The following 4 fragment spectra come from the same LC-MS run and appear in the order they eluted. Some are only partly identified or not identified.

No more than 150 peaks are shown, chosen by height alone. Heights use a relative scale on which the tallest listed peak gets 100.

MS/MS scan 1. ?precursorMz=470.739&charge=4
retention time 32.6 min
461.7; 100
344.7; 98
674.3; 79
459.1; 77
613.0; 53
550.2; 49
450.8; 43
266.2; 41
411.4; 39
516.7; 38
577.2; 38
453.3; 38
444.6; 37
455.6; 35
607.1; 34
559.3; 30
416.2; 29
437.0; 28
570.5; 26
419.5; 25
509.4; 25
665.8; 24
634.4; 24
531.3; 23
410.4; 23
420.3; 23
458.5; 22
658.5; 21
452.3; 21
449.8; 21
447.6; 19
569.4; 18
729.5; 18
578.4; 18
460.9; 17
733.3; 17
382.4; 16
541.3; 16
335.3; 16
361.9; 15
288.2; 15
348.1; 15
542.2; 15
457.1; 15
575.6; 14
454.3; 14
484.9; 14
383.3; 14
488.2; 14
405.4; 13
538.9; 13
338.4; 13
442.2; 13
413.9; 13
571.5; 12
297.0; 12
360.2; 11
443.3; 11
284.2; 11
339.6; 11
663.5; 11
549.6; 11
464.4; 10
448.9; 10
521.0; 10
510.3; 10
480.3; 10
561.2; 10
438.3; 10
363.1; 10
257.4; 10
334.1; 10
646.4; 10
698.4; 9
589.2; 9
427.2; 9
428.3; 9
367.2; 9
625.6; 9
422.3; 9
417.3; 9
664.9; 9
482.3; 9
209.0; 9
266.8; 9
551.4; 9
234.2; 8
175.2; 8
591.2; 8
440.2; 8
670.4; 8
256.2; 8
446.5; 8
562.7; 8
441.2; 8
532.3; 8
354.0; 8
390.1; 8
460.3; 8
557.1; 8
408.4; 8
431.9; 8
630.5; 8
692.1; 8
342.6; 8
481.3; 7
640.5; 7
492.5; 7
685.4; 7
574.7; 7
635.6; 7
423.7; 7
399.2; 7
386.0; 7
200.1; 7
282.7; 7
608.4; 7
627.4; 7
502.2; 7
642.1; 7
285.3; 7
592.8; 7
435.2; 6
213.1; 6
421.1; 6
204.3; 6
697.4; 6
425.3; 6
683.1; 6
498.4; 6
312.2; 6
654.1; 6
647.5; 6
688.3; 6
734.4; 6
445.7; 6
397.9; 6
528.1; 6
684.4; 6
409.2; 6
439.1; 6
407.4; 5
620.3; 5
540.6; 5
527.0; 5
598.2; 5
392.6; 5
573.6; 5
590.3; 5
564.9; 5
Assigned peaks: none made
Leading candidate: no reliable match
Precursor neutral mass: 1878.927 Da

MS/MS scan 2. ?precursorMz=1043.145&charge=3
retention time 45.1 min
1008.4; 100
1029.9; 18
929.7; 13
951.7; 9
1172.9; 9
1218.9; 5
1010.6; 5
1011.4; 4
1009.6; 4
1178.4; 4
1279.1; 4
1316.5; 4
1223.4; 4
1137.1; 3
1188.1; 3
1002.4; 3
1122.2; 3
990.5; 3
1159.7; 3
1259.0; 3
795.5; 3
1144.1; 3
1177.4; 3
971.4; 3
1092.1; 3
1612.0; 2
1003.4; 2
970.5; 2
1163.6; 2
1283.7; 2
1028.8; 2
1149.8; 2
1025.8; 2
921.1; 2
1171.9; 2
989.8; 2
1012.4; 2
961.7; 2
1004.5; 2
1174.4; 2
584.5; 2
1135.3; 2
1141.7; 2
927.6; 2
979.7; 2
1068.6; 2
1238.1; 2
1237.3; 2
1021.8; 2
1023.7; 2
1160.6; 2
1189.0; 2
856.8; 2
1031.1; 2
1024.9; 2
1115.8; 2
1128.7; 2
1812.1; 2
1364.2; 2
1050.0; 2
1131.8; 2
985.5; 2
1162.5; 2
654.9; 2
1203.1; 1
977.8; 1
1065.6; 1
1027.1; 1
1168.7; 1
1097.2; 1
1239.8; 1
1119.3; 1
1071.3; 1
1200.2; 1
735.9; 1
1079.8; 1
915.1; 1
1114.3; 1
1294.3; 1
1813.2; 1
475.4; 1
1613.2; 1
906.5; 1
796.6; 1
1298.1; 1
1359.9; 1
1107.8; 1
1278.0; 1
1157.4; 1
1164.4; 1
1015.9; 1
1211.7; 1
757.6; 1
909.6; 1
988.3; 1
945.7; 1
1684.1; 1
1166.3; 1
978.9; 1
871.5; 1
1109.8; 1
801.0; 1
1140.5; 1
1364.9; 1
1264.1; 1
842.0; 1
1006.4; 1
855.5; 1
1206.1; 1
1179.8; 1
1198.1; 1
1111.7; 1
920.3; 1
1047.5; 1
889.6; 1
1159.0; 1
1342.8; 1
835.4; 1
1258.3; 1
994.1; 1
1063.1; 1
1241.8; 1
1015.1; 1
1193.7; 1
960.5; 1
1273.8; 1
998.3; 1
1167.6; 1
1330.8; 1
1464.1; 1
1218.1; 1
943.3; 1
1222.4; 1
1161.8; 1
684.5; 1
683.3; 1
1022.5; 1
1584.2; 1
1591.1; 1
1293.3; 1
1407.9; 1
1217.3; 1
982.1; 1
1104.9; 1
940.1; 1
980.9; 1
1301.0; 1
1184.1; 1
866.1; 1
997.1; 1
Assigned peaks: none made
Leading candidate: no confident match
Precursor neutral mass: 3126.413 Da

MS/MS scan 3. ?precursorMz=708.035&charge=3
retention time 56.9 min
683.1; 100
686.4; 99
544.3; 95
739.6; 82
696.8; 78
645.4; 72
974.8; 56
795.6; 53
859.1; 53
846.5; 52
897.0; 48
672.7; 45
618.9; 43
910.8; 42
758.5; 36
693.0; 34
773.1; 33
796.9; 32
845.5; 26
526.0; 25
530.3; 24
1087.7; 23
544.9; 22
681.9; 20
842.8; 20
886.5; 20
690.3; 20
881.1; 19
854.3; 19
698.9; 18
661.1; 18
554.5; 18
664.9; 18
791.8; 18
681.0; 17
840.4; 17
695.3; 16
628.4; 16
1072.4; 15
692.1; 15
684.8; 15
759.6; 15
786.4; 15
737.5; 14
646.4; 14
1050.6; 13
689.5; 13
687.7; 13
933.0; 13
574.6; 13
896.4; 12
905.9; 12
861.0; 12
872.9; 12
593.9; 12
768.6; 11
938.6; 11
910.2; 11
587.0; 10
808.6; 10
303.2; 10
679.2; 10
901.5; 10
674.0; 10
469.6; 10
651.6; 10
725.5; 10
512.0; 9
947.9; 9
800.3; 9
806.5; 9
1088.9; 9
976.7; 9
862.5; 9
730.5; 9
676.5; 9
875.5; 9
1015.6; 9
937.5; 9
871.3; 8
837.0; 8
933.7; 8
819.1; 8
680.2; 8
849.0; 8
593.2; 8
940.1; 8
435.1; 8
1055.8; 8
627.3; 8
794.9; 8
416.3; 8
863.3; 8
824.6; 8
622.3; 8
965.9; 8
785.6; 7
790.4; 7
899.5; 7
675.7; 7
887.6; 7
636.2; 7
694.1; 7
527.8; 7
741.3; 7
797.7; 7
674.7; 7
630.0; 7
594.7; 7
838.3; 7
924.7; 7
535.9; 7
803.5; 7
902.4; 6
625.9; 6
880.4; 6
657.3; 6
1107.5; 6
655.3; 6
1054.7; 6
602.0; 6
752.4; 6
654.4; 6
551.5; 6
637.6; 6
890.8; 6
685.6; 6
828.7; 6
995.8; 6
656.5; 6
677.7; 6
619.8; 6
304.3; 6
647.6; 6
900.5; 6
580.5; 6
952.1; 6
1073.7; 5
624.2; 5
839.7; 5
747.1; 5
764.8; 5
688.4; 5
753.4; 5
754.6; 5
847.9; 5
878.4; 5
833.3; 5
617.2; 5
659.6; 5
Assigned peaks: none made
Leading candidate: no peptide assigned
Precursor neutral mass: 2121.083 Da

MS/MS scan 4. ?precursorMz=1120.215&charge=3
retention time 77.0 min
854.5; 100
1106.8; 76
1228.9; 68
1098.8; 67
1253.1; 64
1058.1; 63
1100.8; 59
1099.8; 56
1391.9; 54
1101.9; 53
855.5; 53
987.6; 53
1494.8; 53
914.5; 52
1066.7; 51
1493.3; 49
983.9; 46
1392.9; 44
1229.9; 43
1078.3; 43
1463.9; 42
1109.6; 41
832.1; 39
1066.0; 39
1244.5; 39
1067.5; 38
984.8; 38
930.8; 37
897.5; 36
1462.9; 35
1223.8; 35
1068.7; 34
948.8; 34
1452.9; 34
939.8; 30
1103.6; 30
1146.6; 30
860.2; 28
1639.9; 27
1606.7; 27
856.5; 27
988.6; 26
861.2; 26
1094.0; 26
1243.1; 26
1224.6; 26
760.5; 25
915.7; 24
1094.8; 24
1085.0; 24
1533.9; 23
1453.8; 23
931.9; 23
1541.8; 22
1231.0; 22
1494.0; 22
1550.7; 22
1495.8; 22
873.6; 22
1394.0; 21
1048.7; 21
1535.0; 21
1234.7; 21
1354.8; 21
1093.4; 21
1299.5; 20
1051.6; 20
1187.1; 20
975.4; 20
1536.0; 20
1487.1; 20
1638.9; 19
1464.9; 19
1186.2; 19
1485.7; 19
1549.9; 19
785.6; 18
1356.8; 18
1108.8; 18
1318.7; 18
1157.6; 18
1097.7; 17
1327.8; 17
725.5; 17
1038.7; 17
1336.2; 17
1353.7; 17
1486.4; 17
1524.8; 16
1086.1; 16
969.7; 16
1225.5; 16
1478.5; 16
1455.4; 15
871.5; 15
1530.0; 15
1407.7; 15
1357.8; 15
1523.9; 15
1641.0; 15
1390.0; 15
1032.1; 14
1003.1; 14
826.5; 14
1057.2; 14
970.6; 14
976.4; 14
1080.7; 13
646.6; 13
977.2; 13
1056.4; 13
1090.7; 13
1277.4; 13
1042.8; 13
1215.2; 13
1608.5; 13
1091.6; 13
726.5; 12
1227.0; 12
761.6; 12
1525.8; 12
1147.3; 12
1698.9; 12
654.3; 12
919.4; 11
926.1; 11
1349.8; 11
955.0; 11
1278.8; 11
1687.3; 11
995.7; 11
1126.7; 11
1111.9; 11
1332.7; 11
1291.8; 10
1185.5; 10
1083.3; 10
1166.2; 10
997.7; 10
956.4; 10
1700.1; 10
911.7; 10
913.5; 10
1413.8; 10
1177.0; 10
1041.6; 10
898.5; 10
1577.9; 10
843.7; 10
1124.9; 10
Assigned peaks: none made
Leading candidate: no confident match
Precursor neutral mass: 3357.623 Da

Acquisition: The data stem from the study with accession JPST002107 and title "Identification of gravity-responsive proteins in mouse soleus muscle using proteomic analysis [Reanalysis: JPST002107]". This one is from Mus musculus. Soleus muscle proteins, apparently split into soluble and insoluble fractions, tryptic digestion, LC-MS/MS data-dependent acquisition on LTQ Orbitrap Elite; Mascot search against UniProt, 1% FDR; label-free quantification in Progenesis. Recorded for this sample: strain: C57BL/6J; material: soleus muscle; treatment: hindlimb unloading. Protease: trypsin. MS used: LTQ Orbitrap Elite. Fragment m/z values are accurate only to about 0.5.